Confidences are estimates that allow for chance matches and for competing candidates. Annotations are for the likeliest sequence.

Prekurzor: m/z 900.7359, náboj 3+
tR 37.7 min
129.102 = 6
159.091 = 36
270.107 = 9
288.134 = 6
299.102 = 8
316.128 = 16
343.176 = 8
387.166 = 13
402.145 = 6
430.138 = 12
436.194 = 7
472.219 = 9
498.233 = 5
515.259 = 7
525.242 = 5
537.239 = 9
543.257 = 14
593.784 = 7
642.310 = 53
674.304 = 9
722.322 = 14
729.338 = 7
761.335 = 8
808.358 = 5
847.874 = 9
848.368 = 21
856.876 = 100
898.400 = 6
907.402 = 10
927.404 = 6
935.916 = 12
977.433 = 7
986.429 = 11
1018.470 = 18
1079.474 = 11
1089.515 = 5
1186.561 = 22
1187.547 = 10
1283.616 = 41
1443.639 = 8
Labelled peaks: y3 (436.194) | y4 (537.239) | y5 (674.304) | y6 (761.335) | y7 (848.368) | y9 (1018.470) | y10 (1089.515) | y11 (1186.561) | y11^2 (593.784) | y12 (1283.616) | y12^2 (642.310) | y13 (1443.639) | y13^2 (722.322) | y15^2 (808.358) | y16^2 (856.876) | y17^2 (907.402) | y18^2 (935.916) | y19^2 (986.429) | y20^2 (1079.474) | b3 (343.176) | b4 (472.219) | b5 (543.257) | b6 (729.338) | y16-H2O^2 (847.874) | y17-H2O^2 (898.400) | y18-NH3^2 (927.404) | y19-H2O^2 (977.433) | b5-H2O (525.242) | a2 (129.102) | a5 (515.259) | int(PGD) (270.107) | int(WT) (288.134) | int(WE) (316.128) | int(WEA) (387.166) | int(PGDC[Carbamidomethyl]) (430.138) | imm(W) (159.091) | y11 iso1 (1187.547)
Assignment: GVWEAWTGTPGDC[Carbamidomethyl]PPAGLSSHTC[Carbamidomethyl]TR [0.99]
PTMs: carbamidomethylation on C13 and carbamidomethylation on C23
Molecular formula: C115H170N34O38S2
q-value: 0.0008
Observed mass: 2699.186 Da
Residues whose order the peaks leave open: G1-W3, G11-D12, G17-L18, C23-R25

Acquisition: Sample conditions: run type: standard; material: synthetic tryptic peptide pool. Acquired on Orbitrap Fusion ETD with HCD. Material: synthetic peptides.